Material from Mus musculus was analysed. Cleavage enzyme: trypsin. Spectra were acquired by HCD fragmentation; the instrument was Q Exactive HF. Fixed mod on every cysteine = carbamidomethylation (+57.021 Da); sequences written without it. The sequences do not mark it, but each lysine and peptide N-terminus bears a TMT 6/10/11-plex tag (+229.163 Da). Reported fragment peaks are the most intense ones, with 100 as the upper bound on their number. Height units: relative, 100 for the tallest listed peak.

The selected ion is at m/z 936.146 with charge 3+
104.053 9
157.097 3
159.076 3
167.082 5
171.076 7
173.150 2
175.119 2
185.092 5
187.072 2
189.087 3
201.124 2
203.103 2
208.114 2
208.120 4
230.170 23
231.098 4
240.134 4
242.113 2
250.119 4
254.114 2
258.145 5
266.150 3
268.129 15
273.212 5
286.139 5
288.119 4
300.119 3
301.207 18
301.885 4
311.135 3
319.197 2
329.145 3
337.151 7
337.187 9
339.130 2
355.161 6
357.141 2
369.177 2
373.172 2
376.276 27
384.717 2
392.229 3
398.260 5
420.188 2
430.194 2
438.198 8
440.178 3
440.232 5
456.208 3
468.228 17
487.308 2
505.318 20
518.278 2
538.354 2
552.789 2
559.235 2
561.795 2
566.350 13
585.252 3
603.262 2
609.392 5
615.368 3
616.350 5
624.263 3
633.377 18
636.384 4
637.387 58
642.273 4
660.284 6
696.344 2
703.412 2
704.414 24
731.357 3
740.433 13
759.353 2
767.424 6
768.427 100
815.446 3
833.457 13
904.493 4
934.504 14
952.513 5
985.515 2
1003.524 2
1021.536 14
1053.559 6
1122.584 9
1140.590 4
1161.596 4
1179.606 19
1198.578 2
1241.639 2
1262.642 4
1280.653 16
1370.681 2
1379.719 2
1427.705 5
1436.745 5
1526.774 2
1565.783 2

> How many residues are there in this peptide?
Number of residues: 24.

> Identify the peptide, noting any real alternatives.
{"APPAAMPSTSTEGVTGTSTEAQEK": "99%"}

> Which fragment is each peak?
imm M (104.053), int GV (157.097), int TG (159.076), int PS-H2O (167.082), int ST-H2O (171.076), int PS (185.092), int EG (187.072), int ST (189.087), int VT (201.124), int TE-CO (203.103), cleaved tag (230.170), int TE (231.098), int PAA (240.134), int GVT (258.145), int PPA (266.150), int PST-H2O (268.129), a1 (273.212), int PST (286.139), int TEG (288.119), b1 (301.207), int EAQ-H2O (311.135), int EAQ (329.145), int PPAA (337.187), int PSTS (373.172), y1 (376.276), b2 (398.260), int TEAQ (430.194), int PPAAM (468.228), y2-H2O (487.308), y2 (505.318), a4 (538.354), y8-H2O^2 (552.789), y8^2 (561.795), b4 (566.350), int PSTSTE (603.262), a5 (609.392), y3-H2O (615.368), y3-NH3 (616.350), y3 (633.377), b5 (637.387), y4 (704.414), a6 (740.433), b6 (768.427), y5-H2O (815.446), y5 (833.457), y6 (934.504), b8 (952.513), y7-H2O (1003.524), y7 (1021.536), b9 (1053.559), y8 (1122.584), b10 (1140.590), y9-H2O (1161.596), y9 (1179.606), b11 (1241.639), y10-H2O (1262.642), y10 (1280.653), b12 (1370.681), y11 (1379.719), b13 (1427.705), y12 (1436.745), b14 (1526.774), y13 (1565.783)

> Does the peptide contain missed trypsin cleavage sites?
The peptide contains none.